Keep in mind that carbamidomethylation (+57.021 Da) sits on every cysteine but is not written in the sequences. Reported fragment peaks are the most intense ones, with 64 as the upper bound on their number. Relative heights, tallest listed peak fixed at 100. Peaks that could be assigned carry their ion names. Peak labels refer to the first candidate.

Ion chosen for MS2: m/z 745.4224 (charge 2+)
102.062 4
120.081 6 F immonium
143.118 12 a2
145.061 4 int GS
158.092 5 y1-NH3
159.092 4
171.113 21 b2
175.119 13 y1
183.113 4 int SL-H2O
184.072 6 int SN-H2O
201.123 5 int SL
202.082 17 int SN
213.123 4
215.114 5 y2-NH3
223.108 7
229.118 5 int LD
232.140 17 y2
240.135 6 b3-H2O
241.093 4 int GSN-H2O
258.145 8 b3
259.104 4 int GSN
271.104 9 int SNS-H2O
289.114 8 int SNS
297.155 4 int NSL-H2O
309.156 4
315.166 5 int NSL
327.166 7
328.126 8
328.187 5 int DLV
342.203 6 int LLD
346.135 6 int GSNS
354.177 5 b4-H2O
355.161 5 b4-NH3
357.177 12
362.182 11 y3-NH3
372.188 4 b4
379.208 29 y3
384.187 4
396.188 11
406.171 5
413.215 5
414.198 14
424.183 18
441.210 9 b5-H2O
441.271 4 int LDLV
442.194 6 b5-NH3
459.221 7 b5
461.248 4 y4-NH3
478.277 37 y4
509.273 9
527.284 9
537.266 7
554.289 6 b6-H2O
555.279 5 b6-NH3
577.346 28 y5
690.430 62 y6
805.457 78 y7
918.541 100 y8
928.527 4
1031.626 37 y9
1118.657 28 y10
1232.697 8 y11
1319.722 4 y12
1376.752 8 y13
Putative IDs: {"LGSNSLLDLVVFGR": "almost certain"}
Modifications: none | Elemental formula: C67H112N18O20 | Theoretical neutral mass: 1488.8300 Da | Precursor error: +0.1 ppm | Observed mass: 1488.830 Da | Residues whose order the peaks leave open: none

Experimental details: The sample was sourced from Methylomonas sp. Sample details: strain: DH-1; material: cells; medium: nitrate mineral salts medium with 20% methane. The digestion used trypsin. Fragmentation: HCD; instrument: Q Exactive Plus.